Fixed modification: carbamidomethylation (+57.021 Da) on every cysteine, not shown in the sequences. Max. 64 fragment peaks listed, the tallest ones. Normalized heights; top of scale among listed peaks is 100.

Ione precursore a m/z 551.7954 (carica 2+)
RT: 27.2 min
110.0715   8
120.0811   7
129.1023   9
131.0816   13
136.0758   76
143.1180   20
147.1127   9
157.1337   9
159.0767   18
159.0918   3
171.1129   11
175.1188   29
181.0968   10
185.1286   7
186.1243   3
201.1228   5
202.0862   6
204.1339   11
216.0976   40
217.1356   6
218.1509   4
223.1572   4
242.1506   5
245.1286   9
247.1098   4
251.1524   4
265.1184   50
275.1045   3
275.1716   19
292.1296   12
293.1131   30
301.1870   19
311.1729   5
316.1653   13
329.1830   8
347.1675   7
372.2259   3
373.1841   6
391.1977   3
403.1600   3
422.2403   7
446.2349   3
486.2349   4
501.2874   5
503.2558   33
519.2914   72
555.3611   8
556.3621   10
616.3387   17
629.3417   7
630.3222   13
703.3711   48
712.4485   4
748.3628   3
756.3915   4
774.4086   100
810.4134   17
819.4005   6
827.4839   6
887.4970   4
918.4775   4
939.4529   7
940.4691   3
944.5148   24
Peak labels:
175.1188  y1
347.1675  y3
446.2349  y4
503.2558  y5
616.3387  y6
703.3711  y7
774.4086  y8
887.4970  y9
944.5148  y10
159.0767  b2
216.0976  b3
329.1830  b4
486.2349  y5-NH3
756.3915  y8-H2O
311.1729  b4-H2O
131.0816  a2
301.1870  a4
242.1506  internal-AGI
What it could be:
#1 SAGIASLGVGDR (confidence 99%)
Modifications: none
Molecular formula: C45H79N15O17
Error: -1.4 ppm
Intensity explained: 41%
Backbone bonds with an ion: 9 of 11
Source protein: Collagen alpha-3(VI) chain (COL6A3, E1BB91)
Location: 1564-1575
Taxon: Bos taurus
Observed mass: 1101.576 Da
Residues the ladder does not order: S1-A2, G10-D11
Probably co-isolated: YEYQPFAGK [z=2] - y1 147.1127, y2 204.1339, y3 275.1716, b2 293.1131, y4 422.2403, y5 519.2914, y7 810.4134, y8 939.4529

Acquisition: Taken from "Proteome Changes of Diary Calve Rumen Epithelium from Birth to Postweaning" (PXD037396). The biological source of the sample is Bos taurus. Experimental condition: strain: Holstein; material: rumen epithelium. Digestion was done with trypsin. Setup: Q Exactive HF, HCD.